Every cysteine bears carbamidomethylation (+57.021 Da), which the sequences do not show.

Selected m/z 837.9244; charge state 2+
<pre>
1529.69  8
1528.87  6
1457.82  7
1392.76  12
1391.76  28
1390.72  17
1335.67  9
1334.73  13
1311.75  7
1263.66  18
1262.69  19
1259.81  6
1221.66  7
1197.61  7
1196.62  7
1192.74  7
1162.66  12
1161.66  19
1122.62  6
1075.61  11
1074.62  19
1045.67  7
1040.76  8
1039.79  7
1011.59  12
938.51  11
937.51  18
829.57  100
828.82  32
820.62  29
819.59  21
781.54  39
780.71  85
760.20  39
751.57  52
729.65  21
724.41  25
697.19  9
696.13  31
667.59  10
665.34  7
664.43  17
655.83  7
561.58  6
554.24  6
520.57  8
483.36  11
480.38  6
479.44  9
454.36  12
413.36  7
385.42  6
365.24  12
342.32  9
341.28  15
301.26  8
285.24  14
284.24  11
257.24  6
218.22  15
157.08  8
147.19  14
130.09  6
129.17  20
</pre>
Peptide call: RNPDNQAYYVLGHK [0.99]
Precursor error: +4.1 ppm
Intensity explained: 23%
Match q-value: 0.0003
Ions assigned:
760.20,y13 2+
828.82,precursor-H2O 2+
1391.76,b12
129.17,a1 or y1-H2O
341.28,y3
147.19,y1
1334.73,b11
1392.76,b12 isotope
454.36,y4
483.36,b4
284.24,y2
1335.67,b11 isotope
1192.74,y10
1221.66,b10
1122.62,b9
1528.87,b13

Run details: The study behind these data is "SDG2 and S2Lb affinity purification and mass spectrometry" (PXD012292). Sample source (organism): Arabidopsis thaliana. Affinity purification-mass spectrometry was used to identify proteins interacting with the Arabidopsis histone H3K4 methyltransferase SDG2 and the COMPASS-like subunit S2Lb. Immunoprecipitates from myc-SDG2 and S2Lb-GFP expressing seedlings were compared with wild-type seedling controls across biological replicates. Experimental condition: material: seedlings; time: 10 days old. Proteolysis: trypsin. MS instrument: Orbitrap Fusion. Low-resolution MS/MS; allow 0.5 m/z on fragment masses.